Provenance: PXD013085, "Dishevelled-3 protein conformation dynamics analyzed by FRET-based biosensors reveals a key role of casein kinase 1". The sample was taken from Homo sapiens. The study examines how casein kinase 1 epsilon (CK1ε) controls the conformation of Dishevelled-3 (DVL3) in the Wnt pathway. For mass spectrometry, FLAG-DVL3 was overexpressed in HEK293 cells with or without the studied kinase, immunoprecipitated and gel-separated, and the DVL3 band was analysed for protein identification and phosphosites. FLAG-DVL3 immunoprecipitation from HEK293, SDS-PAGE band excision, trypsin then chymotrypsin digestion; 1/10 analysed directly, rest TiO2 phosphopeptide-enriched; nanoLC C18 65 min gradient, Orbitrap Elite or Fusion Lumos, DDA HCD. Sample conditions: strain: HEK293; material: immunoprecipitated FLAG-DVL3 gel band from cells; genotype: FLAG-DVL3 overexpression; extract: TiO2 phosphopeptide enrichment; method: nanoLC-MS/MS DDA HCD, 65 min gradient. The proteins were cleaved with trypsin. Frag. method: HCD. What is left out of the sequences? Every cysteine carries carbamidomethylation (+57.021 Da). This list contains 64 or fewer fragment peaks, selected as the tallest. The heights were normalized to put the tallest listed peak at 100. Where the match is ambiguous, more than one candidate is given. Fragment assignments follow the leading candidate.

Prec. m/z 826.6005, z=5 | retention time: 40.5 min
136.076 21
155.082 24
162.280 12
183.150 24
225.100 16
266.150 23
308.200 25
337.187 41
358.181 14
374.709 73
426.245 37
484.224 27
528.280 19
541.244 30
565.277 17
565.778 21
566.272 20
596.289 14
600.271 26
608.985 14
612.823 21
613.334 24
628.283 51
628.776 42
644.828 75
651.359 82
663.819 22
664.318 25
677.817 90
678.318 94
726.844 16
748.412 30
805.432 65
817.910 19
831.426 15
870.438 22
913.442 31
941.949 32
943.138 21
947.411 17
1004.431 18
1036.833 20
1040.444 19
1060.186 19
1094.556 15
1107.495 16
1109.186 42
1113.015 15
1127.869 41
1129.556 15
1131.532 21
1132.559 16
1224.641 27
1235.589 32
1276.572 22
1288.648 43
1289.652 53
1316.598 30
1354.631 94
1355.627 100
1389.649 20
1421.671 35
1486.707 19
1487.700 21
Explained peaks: 136.076 (imm(Y)), 225.100 (b2), 266.150 (int(PPA)), 308.200 (int(PPL)), 337.187 (int(PPAA)), 374.709 (y8²⁺), 426.245 (y4), 565.277 (int(PPPAAM)), 600.271 (b5), 628.283 (b12²⁺), 651.359 (y7), 677.817 (b13²⁺), 678.318 (b13²⁺ isotope), 748.412 (y8), 805.432 (y9), 947.411 (b8), 1004.431 (b9), 1354.631 (b13), 1355.627 (b13 isotope)
Possible sequences:
  SHHTHPSYGPPGVPPLY[+79.9663]GPPMLMMPPPPAAMGPPGAPPGR isolated at M+1 (0.90)
Molecular formula: C185H276N49O49PS4
Matched intensity: 45%
Bond coverage: 10 of 39
Source protein: Segment polarity protein dishevelled homolog DVL-3 (DVL3, Q92997)
Residues: 646-685
Protein's organism: Homo sapiens
Precursor neutral mass: 4127.966 Da (M+1 peak)